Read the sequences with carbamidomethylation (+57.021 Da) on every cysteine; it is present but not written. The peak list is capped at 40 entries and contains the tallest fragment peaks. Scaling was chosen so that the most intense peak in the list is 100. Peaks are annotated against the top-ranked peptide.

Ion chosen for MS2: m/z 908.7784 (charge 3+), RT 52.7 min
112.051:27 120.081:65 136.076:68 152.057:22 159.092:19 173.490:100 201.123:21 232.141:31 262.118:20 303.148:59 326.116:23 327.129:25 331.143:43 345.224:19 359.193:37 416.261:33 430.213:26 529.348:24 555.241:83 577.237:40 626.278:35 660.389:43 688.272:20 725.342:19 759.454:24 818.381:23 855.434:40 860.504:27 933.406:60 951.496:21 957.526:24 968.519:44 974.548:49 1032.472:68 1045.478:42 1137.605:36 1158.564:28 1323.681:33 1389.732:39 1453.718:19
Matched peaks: y(6) (577.237), y(8) (818.381), y(9) (933.406), y(10) (1032.472), b(8) (855.434), b(9) (968.519), y(7)-NH3 (688.272), b(9)-NH3 (951.496), b(13)-H2O (1389.732), internal PDN (327.129), internal PDNLD (555.241), internal PDNLDA (626.278), imm. Y (136.076), imm. W (159.092)
Proposed sequence: LIADAWNAIPDNLDAVVDLQGGGHSY (uncertain, 60%)
Precursor neutral mass: 2723.313 Da

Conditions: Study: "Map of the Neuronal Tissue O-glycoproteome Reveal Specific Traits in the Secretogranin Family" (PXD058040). Source organism: Homo sapiens. Sample conditions: strain: SH-SY5Y; material: conditioned culture medium (secretome); genotype: wild type; medium: serum-free RPMI. Digestion of the proteins employed trypsin. These are HCD spectra acquired on Orbitrap Fusion.